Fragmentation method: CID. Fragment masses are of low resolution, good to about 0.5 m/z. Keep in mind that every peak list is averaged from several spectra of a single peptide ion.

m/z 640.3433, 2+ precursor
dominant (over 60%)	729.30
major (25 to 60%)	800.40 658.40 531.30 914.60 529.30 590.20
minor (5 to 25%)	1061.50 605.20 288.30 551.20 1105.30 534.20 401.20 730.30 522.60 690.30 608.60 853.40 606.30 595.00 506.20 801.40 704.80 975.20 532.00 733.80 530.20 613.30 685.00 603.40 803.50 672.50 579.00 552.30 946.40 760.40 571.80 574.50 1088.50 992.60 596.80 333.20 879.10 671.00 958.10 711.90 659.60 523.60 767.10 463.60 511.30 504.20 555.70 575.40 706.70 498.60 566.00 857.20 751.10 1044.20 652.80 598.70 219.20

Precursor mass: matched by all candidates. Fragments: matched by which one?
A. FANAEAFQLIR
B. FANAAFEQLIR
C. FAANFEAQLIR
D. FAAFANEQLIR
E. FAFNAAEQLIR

Option E. Matched b and y ions by option: 11 for A, 12 for B, 12 for C, 11 for D and 15 for E.

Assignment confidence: firm, 99%
Explained peaks: y6 = 729.30 | y7 = 800.40 | y5 = 658.40 | y9++ = 531.30 | y8 = 914.60 | y4 = 529.30 | y9 = 1061.50 | b6-NH3 = 605.20 | b5 = 551.20 | b5-NH3 = 534.20 | y3 = 401.20 | y6 M+1 = 730.30 | y7 M+1 = 801.40 | y4 M+1 = 530.20 | b5 M+1 = 552.30 | b10-NH3 = 1088.50 | y5 M+1 = 659.60 | y4-H2O = 511.30 | b2 = 219.20